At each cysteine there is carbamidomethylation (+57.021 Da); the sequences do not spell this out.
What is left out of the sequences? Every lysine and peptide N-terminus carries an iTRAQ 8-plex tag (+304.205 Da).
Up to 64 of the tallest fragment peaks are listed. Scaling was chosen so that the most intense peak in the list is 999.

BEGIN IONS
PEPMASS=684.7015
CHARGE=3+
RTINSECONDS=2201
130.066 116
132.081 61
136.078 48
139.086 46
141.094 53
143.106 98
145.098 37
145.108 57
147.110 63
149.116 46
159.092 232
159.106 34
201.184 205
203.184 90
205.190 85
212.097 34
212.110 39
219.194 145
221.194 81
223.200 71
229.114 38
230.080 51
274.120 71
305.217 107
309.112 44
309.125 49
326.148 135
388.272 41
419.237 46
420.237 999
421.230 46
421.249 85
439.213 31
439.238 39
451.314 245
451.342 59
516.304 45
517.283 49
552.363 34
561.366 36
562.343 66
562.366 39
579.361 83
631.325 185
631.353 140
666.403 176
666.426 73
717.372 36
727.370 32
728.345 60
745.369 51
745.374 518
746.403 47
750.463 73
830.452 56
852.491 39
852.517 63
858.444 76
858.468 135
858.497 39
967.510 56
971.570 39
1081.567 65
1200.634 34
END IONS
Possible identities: {"DPNNLLNDWSQK": "99%"}
Elemental formula: C76[13C]14H142N24[15N]2O28
Backbone bonds with an ion: 10 of 11
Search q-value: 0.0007
Species: Felis catus
Order taken from the database: S10-Q11
Peak labels: y1 = 451.314; y3 = 666.403; y4 = 852.491; y5 = 967.510; y6 = 1081.567; b1 = 420.237; b2 = 517.283; b3 = 631.325; b4 = 745.374; b5 = 858.468; b8 = 1200.634; y2-H2O = 561.366; y2-NH3 = 562.343; b4-H2O = 727.370; b4-NH3 = 728.345; immonium W = 159.092

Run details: Sampled organism(s): Felis catus. Experimental condition: time: 7 days post-infection. The digest was prepared with trypsin. Mass spectrometer: TripleTOF 5600.